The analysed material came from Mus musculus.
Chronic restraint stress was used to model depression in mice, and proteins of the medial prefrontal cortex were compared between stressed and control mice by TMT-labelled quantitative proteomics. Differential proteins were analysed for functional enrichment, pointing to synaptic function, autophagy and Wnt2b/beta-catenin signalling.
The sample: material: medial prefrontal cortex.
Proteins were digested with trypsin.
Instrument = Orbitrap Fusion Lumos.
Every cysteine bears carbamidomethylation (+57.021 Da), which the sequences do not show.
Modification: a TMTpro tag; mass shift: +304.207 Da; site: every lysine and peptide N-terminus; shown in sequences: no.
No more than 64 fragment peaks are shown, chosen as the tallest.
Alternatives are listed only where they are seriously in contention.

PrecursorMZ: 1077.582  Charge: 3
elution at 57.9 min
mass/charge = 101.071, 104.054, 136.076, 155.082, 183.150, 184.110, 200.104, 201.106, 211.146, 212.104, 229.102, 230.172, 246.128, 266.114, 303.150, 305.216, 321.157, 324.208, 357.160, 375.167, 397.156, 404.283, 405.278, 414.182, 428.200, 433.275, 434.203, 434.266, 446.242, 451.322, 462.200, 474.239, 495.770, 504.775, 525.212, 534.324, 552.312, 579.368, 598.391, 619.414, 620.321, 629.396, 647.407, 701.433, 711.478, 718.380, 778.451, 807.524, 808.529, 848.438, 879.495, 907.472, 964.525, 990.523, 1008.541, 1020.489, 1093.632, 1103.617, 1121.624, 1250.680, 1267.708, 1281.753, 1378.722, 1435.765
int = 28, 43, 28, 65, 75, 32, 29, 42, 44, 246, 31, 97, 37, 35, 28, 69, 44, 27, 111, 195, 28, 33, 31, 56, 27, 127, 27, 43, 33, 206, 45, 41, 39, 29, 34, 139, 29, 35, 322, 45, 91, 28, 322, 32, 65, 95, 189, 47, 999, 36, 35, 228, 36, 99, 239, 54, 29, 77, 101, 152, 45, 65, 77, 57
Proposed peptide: QTIMETLEQGPMQASPNYVPIFK
Match probability: 99%
Bond coverage: 13 of 22; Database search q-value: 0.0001; Source protein: Exocyst complex component 3 (Exoc3, Q6KAR6); Neutral mass: 3229.724 Da
Ion assignments:
Imm-Q	101.07
Imm-M	104.05
Imm-Y	136.08
GP internal	155.08
PI-CO internal	183.15
PN-CO internal	184.11
QA internal	200.10
PM-CO internal	201.11
PI internal	211.15
PN internal	212.10
PM internal	229.10
intact tag	305.22
PMQ internal	357.16
PNY internal	375.17
a1	405.28
QGPM internal	414.18
PMQA internal	428.20
b1	433.28
y1	451.32
SPNY internal	462.20
PNYV internal	474.24
b2	534.32
y2	598.39
a3	619.41
b3-H2O	629.40
b3	647.41
y3	711.48
b4	778.45
y4	808.53
b6-H2O	990.52
b6	1008.54
a7	1093.63
b7-H2O	1103.62
b7	1121.62
b8	1250.68
y8	1281.75
b9	1378.72